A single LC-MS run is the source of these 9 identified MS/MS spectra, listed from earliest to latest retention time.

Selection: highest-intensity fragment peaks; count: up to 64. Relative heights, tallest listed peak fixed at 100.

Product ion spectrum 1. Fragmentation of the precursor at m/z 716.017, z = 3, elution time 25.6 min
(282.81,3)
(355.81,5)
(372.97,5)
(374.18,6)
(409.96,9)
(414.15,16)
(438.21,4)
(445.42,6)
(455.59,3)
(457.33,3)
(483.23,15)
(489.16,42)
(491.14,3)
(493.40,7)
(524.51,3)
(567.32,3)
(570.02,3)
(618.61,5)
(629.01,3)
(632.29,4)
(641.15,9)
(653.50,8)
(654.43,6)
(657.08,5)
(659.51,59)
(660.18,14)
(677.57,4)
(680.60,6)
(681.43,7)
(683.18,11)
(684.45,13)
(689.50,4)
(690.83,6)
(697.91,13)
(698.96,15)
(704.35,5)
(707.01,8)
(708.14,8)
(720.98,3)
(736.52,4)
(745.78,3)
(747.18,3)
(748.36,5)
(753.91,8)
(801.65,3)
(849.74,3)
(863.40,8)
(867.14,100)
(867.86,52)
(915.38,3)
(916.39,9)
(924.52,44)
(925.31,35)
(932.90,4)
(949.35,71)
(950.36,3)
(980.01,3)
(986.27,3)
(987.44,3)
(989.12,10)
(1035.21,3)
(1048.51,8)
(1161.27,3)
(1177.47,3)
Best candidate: VAKDPENMTNLDAC(pam)KAQAR
Match probability: 0.90
Intensity explained: 38%
Residues whose order the peaks leave open: P5-E6, N7-D12, A13-K15, A16-R19
Labelled peaks: 409.96 y7^2+, 414.15 b4, 445.42 y4, 483.23 a5, 653.50 y17-18^3+, 659.51 y17^3+, 683.18 y18^3+, 753.91 y13^2+, 867.14 y15^2+, 916.39 y8-17, 924.52 y16^2+

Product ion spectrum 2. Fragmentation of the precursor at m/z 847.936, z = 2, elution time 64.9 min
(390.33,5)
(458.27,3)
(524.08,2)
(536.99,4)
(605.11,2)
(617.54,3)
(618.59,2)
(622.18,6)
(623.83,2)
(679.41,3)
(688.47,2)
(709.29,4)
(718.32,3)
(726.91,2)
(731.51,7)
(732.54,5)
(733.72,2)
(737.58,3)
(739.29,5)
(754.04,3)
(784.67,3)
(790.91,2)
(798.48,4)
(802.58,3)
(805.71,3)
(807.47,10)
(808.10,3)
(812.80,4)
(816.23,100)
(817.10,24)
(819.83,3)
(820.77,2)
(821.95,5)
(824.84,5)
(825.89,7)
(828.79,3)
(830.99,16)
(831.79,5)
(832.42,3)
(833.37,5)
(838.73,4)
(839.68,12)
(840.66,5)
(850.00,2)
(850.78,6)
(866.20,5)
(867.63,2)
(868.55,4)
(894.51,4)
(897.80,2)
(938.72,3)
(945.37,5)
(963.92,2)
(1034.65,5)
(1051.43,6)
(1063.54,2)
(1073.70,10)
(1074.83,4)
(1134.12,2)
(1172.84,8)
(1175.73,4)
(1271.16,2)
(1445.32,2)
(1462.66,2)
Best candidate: M(ox)NFNVQTLNNISKR
Match probability: 0.90
Intensity explained: 12%
Residues whose order the peaks leave open: M1-N4, Q6-L8, N10-I11, S12-R14
Labelled peaks: 390.33 y3, 617.54 y5, 731.51 y6, 833.37 b7-18, 1073.70 y9, 1074.83 y9 iso1, 1172.84 y10, 1175.73 b10-17

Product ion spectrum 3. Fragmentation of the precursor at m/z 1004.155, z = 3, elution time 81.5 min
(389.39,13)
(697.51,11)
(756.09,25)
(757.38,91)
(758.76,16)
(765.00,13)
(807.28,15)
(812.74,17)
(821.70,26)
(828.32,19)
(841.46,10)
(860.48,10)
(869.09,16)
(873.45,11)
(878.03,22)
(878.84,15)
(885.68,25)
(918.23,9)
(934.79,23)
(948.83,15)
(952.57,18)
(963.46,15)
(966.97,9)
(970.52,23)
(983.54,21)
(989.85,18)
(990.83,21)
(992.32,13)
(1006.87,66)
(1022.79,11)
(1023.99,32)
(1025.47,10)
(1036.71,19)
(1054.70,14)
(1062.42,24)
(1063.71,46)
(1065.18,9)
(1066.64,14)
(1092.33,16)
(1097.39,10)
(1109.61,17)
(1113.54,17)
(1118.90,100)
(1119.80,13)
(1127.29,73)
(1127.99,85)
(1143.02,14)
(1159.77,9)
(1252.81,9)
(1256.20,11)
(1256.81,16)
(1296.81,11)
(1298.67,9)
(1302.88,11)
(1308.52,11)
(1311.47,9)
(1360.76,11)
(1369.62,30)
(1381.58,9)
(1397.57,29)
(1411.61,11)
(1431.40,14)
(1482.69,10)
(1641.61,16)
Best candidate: IGHAQDMEGGTGC(pam)TVIINEQGAPTGLDVR
Match probability: 0.90
Intensity explained: 45%
Residues whose order the peaks leave open: I1-Q5, D6-E8, G10-T11, G12-V15, E19-Q20, P23-L26, D27-R29
Labelled peaks: 389.39 y3, 757.38 y7, 765.00 b15^2+, 821.70 b16^2+, 828.32 y8, 869.09 b17-18^2+, 878.03 b17^2+, 934.79 b18^2+, 1036.71 y20^2+, 1063.71 b20^2+, 1065.18 y21^2+, 1092.33 b21^2+, 1097.39 b11, 1118.90 b22-18^2+ or b22-17^2+, 1127.99 b22^2+, 1252.81 y24^2+, 1256.81 y12, 1311.47 b26^2+ or b13-17, 1369.62 y13, 1411.61 b14-18 or y27-18^2+, 1482.69 y14, 1641.61 b16

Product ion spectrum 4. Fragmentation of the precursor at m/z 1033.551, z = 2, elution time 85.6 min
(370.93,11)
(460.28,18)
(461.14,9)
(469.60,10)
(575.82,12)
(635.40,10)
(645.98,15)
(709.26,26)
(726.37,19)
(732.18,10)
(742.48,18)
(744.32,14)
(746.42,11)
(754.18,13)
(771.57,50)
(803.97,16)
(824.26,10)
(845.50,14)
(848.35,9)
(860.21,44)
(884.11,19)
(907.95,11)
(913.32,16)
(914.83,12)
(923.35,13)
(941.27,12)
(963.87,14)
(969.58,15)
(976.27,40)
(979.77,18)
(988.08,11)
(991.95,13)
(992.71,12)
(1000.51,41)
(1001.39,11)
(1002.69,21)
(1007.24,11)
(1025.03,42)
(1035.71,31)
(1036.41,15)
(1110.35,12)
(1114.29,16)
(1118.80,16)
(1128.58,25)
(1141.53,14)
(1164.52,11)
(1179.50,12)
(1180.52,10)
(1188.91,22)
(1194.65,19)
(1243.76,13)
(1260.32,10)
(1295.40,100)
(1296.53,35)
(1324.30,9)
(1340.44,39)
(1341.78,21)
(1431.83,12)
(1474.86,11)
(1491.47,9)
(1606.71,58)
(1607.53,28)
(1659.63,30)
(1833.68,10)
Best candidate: DAIALNQPDKNDPVDILSK
Match probability: 0.99
Intensity explained: 41%
Residues whose order the peaks leave open: A2-I3, L5-Q7, N11-D12, P13-V14, I16-K19
Labelled peaks: 460.28 y4, 709.26 b7-17, 726.37 b7, 746.42 b14^2+, 771.57 y7, 803.97 b15^2+, 848.35 y15^2+, 884.11 y16^2+, 976.27 y18^2+, 1000.51 y9, 1001.39 y9 iso1, 1128.58 y10, 1243.76 y11, 1295.40 b12, 1296.53 b12 iso1, 1606.71 b15, 1607.53 b15 iso1

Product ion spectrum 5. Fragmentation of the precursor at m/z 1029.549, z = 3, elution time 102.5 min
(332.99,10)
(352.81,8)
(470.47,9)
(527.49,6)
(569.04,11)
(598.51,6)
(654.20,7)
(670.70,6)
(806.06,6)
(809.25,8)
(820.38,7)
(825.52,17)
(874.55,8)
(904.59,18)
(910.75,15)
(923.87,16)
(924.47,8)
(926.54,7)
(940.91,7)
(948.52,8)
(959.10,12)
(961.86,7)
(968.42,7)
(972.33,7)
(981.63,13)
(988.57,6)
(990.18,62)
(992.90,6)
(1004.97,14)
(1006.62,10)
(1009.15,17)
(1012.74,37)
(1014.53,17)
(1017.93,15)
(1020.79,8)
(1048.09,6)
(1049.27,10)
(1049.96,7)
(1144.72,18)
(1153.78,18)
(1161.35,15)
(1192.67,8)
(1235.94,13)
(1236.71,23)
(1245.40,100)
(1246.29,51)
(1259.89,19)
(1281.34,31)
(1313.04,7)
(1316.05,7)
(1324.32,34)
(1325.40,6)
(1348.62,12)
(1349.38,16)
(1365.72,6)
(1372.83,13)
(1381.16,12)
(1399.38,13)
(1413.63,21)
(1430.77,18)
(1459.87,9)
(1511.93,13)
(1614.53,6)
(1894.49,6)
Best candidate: KVVISAPAGNDLPTIVYGVNEETLTKDDK
Match probability: 0.99
Intensity explained: 32%
Residues whose order the peaks leave open: K1-V3, P7-A8, G9-D11, P13-I15, G18-V19, T23-D27, D28-K29
Labelled peaks: 527.49 b5, 598.51 b6, 806.06 y14^2+, 820.38 y7, 948.52 b19^2+, 961.86 y17^2+, 1004.97 b20^2+, 1009.15 y18-18^2+, 1017.93 y18^2+, 1161.35 y21^2+, 1192.67 y10, 1245.40 y23^2+, 1324.32 y25^2+, 1348.62 y12, 1381.16 y26^2+, 1413.63 b27^2+, 1511.93 y13

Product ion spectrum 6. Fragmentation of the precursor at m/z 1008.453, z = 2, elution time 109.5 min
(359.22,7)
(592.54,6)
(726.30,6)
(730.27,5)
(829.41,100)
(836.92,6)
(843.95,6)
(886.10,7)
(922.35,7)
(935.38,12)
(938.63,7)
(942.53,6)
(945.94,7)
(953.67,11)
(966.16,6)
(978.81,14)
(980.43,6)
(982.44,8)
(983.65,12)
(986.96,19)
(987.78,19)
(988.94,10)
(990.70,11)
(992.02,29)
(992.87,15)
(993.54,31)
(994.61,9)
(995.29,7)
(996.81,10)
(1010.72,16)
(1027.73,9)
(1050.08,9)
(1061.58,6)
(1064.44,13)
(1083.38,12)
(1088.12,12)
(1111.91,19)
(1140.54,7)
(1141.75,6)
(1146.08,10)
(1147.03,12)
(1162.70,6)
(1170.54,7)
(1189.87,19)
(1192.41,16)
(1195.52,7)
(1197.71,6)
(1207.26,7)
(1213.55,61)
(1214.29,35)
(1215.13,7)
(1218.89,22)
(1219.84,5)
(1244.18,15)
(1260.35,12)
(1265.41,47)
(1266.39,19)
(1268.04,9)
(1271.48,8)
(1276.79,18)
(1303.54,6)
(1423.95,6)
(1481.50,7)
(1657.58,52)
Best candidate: NMIPFDM(ox)ESPFVC(pam)SGVR
Match probability: 0.90
Intensity explained: 21%
Residues whose order the peaks leave open: N1-M2, P4-S9, P10-R17
Labelled peaks: 359.22 b3, 829.41 y14^2+, 886.10 y15^2+, 935.38 y8, 942.53 y16-18^2+, 1064.44 b9-17, 1657.58 y14

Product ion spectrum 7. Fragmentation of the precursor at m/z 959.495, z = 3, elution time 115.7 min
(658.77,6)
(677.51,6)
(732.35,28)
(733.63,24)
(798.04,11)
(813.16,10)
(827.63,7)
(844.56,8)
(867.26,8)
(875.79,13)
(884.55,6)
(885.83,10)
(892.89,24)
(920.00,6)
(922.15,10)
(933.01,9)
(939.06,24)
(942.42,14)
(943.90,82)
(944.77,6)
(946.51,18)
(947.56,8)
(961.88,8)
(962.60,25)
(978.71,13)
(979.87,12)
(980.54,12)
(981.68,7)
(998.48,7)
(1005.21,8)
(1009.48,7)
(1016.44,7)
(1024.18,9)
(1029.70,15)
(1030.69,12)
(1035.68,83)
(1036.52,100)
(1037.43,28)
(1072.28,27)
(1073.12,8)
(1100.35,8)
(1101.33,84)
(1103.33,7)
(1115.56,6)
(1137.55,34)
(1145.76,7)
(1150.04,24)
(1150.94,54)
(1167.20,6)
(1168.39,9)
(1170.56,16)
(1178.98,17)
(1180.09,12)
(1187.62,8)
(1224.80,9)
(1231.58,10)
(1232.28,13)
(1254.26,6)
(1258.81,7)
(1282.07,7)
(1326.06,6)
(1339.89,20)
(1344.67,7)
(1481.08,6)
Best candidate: SILTYVGAGQMASALTYPVIENGHEVR
Match probability: 0.90
Intensity explained: 31%
Residues whose order the peaks leave open: S1-I2, G9-Q10, M11-L15, T16-R27
Labelled peaks: 677.51 b6, 732.35 b15^2+, 844.56 b9-18, 892.89 y25^3+, 943.90 y17^2+, 962.60 b19^2+ or a10, 1036.52 y19^2+, 1072.28 y20^2+, 1100.35 y21^2+, 1150.04 y22^2+, 1231.58 y23^2+, 1282.07 y24^2+

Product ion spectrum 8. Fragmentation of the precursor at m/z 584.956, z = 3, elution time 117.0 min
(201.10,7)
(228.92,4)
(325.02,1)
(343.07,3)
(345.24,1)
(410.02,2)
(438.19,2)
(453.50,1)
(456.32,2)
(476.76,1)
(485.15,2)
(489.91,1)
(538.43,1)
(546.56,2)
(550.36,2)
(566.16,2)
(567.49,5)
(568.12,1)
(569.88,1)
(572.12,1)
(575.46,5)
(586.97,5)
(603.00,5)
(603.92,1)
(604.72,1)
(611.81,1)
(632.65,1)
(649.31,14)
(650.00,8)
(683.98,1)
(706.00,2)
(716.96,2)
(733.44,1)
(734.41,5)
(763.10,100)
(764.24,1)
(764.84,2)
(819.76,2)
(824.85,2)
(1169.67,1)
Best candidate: DLGGIEEAYEEMLKR
Match probability: 0.90
Intensity explained: 67%
Residues whose order the peaks leave open: D1-L2, E6-R15
Labelled peaks: 201.10 a2, 228.92 b2, 343.07 b4, 456.32 b5, 649.31 y10^2+, 706.00 y11^2+, 734.41 y12^2+, 763.10 y13^2+

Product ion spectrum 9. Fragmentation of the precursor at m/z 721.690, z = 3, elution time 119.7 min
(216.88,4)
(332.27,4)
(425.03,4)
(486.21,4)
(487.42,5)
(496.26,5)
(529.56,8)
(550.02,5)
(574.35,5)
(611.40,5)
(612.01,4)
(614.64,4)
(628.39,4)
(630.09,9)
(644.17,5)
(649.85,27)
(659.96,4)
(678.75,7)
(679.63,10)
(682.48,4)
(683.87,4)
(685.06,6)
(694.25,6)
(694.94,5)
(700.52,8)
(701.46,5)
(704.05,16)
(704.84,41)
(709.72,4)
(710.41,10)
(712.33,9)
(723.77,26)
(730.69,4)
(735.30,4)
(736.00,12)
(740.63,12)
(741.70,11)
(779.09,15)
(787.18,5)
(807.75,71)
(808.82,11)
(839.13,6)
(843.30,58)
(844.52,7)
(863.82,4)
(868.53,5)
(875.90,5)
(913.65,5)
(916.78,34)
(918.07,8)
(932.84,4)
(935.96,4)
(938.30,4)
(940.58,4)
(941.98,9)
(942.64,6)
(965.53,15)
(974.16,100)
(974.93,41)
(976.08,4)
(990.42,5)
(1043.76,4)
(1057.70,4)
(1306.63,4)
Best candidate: SEDM(ox)AGSIEAVVDKLEGQLR
Match probability: 0.99
Intensity explained: 45%
Residues whose order the peaks leave open: S1-E2, M4-A5, I8-E9, A10-V11, V12-R20
Labelled peaks: 332.27 b3, 529.56 y9^2+, 614.64 y11^2+, 649.85 y18^3+, 694.25 b7, 779.09 y14^2+, 807.75 y15^2+, 843.30 y16^2+ or y7, 916.78 y17^2+, 940.58 y8-18, 974.16 y18^2+, 1057.70 y9

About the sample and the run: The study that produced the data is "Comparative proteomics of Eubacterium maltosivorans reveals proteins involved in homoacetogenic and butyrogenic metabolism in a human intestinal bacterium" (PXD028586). Organism of origin: Eubacterium maltosivorans. Cells harvested at late exponential phase; in-stage-tip preparation with DTT reduction, acrylamide alkylation, on-tip trypsin digestion on C18 membranes; nanoLC-MS/MS on an LTQ-Orbitrap XL. Sample conditions: material: cells; time: late exponential phase. Proteins were proteolysed with trypsin. Peptide fragmentation: CID. Low-resolution MS/MS; allow 0.5 m/z on fragment masses.